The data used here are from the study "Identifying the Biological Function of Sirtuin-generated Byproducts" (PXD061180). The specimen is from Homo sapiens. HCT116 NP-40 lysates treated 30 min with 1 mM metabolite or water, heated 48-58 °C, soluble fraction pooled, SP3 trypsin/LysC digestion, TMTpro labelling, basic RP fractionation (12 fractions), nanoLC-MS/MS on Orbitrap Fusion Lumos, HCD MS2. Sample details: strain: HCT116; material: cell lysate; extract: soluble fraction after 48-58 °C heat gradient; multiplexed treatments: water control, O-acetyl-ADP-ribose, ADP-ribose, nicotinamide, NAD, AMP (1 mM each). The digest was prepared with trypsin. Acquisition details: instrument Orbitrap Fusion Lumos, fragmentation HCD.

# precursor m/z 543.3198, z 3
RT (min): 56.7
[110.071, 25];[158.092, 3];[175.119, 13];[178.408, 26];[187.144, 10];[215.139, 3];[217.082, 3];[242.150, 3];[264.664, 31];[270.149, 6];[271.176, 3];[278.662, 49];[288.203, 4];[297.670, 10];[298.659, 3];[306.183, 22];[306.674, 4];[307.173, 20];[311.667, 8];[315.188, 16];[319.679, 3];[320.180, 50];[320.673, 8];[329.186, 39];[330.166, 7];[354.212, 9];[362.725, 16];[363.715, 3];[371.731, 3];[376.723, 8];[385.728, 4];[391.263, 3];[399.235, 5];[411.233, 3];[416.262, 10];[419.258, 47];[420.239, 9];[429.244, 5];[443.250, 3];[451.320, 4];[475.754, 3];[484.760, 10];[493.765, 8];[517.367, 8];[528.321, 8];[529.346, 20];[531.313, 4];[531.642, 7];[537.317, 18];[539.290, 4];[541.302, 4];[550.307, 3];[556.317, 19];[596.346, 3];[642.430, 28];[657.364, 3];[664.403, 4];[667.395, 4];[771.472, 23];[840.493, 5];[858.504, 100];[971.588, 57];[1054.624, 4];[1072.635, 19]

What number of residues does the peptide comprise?
It contains 11 residues.

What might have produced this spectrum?
[+304.2071]-NHTLSELLQLR - near certain, 99%

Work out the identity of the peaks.
110.071 = immonium H, 158.092 = y1-NH3+, 175.119 = y1+, 187.144 = TL-CO internal, 215.139 = TL internal, 217.082 = SE internal, 242.150 = LQ internal, 270.149 = b2-NH3++, 271.176 = y2-NH3+, 278.662 = b2++, 288.203 = y2+, 320.180 = b3-H2O++, 320.673 = b3-NH3++, 329.186 = b3++, 330.166 = LSE internal, 376.723 = b4-H2O++, 385.728 = b4++, 391.263 = a1+, 399.235 = y3-NH3+, 416.262 = y3+, 419.258 = b1+, 420.239 = b5-H2O++, 429.244 = b5++, 443.250 = LSEL internal, 484.760 = b6-H2O++, 493.765 = b6++, 528.321 = a2+, 529.346 = y4+, 537.317 = precursor-H2O+++, 539.290 = b2-NH3+, 541.302 = b7-H2O++, 550.307 = b7++, 556.317 = b2+, 596.346 = y10-H2O++, 642.430 = y5+, 657.364 = b3+, 771.472 = y6+, 840.493 = y7-H2O+, 858.504 = y7+, 971.588 = y8+, 1054.624 = y9-H2O+, 1072.635 = y9+

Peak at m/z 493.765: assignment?
The identity of the m/z 493.765 peak is b6++: the first 6 residues (NHTLSE), charge 2+.

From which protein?
E3 ubiquitin-protein ligase TRIM47 (TRIM47, Q96LD4), residues 70 to 80.

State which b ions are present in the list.
b1, b2, b3, b4, b5, b6 and b7.

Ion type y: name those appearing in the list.
y1, y2, y3, y4, y5, y6, y7, y8 and y9.